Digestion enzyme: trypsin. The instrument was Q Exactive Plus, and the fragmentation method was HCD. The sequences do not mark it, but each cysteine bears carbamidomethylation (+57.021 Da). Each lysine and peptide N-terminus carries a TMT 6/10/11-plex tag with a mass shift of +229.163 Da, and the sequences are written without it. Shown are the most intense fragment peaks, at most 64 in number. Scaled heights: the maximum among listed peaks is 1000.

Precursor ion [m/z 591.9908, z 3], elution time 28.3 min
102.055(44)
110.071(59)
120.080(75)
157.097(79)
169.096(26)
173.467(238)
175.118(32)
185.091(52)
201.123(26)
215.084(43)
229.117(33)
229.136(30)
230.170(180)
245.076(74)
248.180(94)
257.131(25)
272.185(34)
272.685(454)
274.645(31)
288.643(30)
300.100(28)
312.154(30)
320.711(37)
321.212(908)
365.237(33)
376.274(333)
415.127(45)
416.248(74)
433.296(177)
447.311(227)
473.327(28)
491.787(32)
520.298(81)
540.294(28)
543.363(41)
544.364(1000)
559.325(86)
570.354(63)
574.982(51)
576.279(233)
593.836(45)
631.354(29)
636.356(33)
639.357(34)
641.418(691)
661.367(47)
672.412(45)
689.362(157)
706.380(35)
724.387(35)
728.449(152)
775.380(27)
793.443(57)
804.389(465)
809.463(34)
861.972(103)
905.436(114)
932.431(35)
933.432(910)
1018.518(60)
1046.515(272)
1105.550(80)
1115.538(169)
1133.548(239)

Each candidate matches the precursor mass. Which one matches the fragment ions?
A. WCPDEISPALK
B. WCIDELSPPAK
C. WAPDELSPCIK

WCIDELSPPAK, listed as B. Counting the matched b and y ions gives 3 for A, 14 for B and 2 for C.

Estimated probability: 0.99
What each peak is:
  102.055 immonium E
  157.097 int. SP-28
  169.096 int. PA
  185.091 int. SP
  201.123 int. LS
  229.117 int. ID
  230.170 tag ion
  245.076 int. DE
  272.685 y3(2+)
  321.212 y4(2+)
  376.274 y1
  416.248 b1
  447.311 y2
  544.364 y3
  576.279 b2
  641.418 y4
  661.367 a3
  689.362 b3
  728.449 y5
  804.389 b4
  905.436 a5
  933.432 b5
  1018.518 a6
  1046.515 b6
  1105.550 a7
  1115.538 b7-18
  1133.548 b7